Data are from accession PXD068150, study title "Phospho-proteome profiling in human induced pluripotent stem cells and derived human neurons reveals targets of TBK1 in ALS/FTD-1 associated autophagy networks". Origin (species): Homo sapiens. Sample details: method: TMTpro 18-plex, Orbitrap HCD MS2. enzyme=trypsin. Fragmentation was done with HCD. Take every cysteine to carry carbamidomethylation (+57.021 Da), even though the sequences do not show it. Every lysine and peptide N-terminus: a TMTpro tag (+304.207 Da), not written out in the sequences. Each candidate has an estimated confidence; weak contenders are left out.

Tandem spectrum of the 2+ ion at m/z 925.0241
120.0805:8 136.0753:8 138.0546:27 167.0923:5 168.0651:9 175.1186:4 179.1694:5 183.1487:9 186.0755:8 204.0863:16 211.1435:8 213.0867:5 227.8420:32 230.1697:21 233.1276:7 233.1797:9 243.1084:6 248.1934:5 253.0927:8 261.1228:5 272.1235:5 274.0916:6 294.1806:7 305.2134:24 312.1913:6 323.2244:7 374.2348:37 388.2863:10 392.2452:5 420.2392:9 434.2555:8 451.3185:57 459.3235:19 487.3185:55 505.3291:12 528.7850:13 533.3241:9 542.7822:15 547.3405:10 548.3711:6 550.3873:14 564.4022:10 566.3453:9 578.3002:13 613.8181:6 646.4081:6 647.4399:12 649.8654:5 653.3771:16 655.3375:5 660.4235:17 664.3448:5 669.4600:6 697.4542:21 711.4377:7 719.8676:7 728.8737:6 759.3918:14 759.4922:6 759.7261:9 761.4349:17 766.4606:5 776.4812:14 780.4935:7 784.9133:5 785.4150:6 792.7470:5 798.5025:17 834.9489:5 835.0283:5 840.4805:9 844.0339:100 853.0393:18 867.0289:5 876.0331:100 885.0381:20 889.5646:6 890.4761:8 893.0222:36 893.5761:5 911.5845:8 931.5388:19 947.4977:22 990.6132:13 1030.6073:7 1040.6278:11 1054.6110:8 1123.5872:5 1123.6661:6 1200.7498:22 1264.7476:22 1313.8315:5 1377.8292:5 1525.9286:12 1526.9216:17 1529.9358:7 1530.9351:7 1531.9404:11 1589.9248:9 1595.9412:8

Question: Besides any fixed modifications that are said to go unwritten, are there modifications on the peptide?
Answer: Yes, report phosphorylation on S1 and oxidation on M8.

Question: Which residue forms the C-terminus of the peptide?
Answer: Lysine (K)

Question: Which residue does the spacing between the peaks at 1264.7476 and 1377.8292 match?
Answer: The gap is 113.0816, which matches leucine or isoleucine (L/I), residue mass 113.0841.

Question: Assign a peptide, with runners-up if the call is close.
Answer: S[Phospho]LPITIEM[Oxidation]LK - confident

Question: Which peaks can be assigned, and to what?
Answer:
294.1806 int. PIT-H2O
305.2134 intact tag
312.1913 int. PIT
451.3185 y1
487.3185 b2-H3PO4
564.4022 y2
647.4399 y3-CH4SO
697.4542 b4-H3PO4
711.4377 y3
776.4812 y4-CH4SO
798.5025 b5-H3PO4
840.4805 y4
876.0331 p-H3PO4^2
889.5646 y5-CH4SO
893.0222 p-CH4SO^2
911.5845 b6-H3PO4
990.6132 y6-CH4SO
1040.6278 b7-H3PO4
1054.6110 y6
1200.7498 y8-CH4SO
1264.7476 y8
1313.8315 y9-CH4SO
1377.8292 y9

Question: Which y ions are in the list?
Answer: y1, y2, y3, y4, y6, y8 and y9.

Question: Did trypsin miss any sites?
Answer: No.

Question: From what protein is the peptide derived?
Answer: Phosphatase and actin regulator 4 (PHACTR4, Q8IZ21), residues 464 to 473.